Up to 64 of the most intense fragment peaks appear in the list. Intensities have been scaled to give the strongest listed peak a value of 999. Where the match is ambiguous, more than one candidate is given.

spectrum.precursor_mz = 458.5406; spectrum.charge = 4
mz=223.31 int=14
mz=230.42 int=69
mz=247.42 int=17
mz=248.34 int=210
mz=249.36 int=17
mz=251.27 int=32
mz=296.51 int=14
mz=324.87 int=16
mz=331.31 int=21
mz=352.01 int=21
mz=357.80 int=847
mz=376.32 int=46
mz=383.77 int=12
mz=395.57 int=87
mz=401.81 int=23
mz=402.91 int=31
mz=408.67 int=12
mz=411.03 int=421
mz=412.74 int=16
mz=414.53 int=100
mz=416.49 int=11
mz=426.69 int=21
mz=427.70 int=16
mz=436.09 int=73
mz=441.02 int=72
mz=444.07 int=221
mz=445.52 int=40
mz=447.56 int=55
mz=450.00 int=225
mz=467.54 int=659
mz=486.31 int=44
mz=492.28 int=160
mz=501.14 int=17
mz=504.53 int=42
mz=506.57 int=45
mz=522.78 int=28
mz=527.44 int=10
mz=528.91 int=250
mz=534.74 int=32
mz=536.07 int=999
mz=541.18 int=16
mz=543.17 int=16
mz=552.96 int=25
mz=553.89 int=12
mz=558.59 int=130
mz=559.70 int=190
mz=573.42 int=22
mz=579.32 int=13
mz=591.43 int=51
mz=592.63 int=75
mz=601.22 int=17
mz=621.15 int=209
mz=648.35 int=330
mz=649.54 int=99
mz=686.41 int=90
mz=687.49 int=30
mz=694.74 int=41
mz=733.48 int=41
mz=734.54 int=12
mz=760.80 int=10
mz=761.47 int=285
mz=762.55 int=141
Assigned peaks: 376.32 y1+ +K(+229.16) | 733.48 y2+ +K(+229.16) | 467.54 y4++ +TV | 536.07 y5++ +H | 357.80 y5+++ | 621.15 y6++ +K(+42.01) | 414.53 y6+++ | 694.74 y7++ +F | 444.07 b2+ +(+229.16)-DV | 591.43 b3+ +F | 761.47 b4+ +K(+42.01) | 450.00 b5++ +H | 573.42 b3-H2O+ | 734.54 y2+ isotope | 762.55 b4+ isotope
Interpretation: (+229.16)-DVFK(+42.01)HTVK(+229.16)K(+229.16)
Match confidence: very strong
Formula: C77[13C]12H146N17[15N]3O20 | Monoisotopic mass: 1830.1336 Da | Backbone bonds with an ion: 6 of 8 | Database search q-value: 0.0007 | From protein: Olfactory receptor 6C74 (OR6C74, A6NCV1) | Neutral mass: 1830.133 Da | Residues the ladder does not order: D1-V2, T6-V7

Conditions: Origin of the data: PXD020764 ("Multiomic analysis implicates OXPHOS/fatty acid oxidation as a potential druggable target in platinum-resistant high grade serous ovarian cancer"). Sample from Homo sapiens. The sample: material: cells; health: high grade serous ovarian cancer; extract: acetyl-lysine peptide enrichment (acetylome); multiplexed conditions: cell line pairs (platinum-sensitive and resistant), carboplatin 8 h, 24 h or vehicle, plus bridge channel. Protein cleavage by trypsin. Instrument: Orbitrap Fusion (fragmentation by CID). Fragment tolerance: 0.5 m/z.